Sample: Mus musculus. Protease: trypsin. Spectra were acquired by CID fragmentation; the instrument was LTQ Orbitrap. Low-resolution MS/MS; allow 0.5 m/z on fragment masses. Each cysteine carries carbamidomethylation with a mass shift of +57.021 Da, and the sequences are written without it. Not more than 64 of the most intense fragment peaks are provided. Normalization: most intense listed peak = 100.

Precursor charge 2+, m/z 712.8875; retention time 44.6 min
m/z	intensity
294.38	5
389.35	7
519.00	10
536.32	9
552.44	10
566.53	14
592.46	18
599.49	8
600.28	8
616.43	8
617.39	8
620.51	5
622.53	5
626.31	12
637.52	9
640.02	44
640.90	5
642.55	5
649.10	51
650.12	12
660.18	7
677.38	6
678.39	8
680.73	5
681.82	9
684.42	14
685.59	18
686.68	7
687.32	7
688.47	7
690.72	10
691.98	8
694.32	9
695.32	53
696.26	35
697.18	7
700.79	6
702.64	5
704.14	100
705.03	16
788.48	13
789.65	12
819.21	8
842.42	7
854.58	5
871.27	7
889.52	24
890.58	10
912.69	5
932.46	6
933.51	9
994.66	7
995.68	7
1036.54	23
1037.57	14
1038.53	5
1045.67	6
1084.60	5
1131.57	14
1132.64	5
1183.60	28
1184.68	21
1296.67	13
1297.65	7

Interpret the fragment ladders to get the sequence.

The precursor sits at m/z 712.8875 with charge 2+, so the neutral mass is 1423.760 Da.

y ladder, starting at 19.018 for water plus a proton, read from the C-terminus:
y? 616.43: +597.41 = residues left unassigned
y? 687.32: +70.89 = A
y? 788.48: +101.16 = T
y? 889.52: +101.04 = T
y? 1036.54: +147.02 = F
y? 1183.60: +147.06 = F
y? 1296.67: +113.07 = L/I
Delta mass, final y ion to intact peptide (MH+): 128.10 = K/Q

b series | from N-terminus | start H+ (1.007):
b? 389.35: +388.34 = residues left unassigned
b? 536.32: +146.97 = F
b? 637.52: +101.20 = T
b? 994.66: +357.14 = residues left unassigned
b? 1131.57: +136.91 = H
Final b -> MH+ less water: 275.19 = a gap that could be C(+57.02) + D, or F + K/Q, or K/Q + M(+15.99)

The complement of y 616.43 lies 185.31 from b 994.66: a gap that could be A + N, or G + K/Q

Reading, N- to C-terminus: (K/Q)LFFTTA{185.31}H{275.19} (unresolved stretches are given as masses). L is written for L/I.

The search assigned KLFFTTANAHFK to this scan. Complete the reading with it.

- NA: calculated 185.080, observed 185.31
- FK: calculated 275.163, observed 275.19
Whole peptide: calculated 1423.761 Da, measured 1423.760.

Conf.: 99%
Fragment annotation: 389.35 b(3)+, 519.00 y(9)++, 536.32 b(4)+, 566.53 b(10)++, 592.46 y(10)++, 616.43 y(5)+, 637.52 b(5)+, 640.02 b(11)++ or y(11)-H2O++, 649.10 y(11)++, 687.32 y(6)+, 704.14 precursor-H2O++, 788.48 y(7)+, 889.52 y(8)+, 890.58 y(8)+ iso1, 994.66 b(9)+, 1036.54 y(9)+, 1037.57 y(9)+ iso1, 1131.57 b(10)+, 1132.64 b(10)+ iso1, 1183.60 y(10)+, 1184.68 y(10)+ iso1, 1296.67 y(11)+, 1297.65 y(11)+ iso1